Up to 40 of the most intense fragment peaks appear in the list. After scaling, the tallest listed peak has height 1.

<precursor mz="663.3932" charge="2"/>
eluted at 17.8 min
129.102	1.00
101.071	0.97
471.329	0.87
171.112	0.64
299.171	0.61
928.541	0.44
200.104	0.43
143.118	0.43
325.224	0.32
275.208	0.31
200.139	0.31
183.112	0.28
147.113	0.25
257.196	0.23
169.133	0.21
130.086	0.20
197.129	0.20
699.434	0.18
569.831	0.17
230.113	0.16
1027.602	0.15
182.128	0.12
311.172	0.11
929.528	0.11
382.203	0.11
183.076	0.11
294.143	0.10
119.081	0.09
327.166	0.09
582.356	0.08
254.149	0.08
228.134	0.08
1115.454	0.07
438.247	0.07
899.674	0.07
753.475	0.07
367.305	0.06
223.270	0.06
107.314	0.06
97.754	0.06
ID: VAQVTQVEPVKK [secure]
Mods: none | Monoisotopic mass: 1324.7715 Da | Matched intensity: 83% | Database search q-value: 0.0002 | Protein: Methionine--tRNA ligase (metG, A0A0B6AGZ0) | Residues: 568-579 | Protein's organism: Priestia megaterium | Measured neutral mass: 1324.772 Da
Peak assignments:
129.102	y1-H2O
101.071	imm(Q)
471.329	y4
171.112	b2
299.171	b3
928.541	y8
200.104	internal-AQ
143.118	a2
325.224	internal-PVK
275.208	y2
200.139	internal-QV-CO
147.113	y1
257.196	y2-H2O
169.133	internal-PV-CO
130.086	y1-NH3
197.129	internal-PV
699.434	y6
569.831	y10-NH3 2+
230.113	internal-TQ
1027.602	y9
582.356	y5-H2O
228.134	internal-QV

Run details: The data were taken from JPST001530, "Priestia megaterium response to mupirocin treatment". Origin (species): Priestia megaterium NBRC 15308 = ATCC 14581. Conditions of this sample: strain: NBRC 15308 (ATCC 14581). Protein digestion was performed with trypsin. Run on Q Exactive.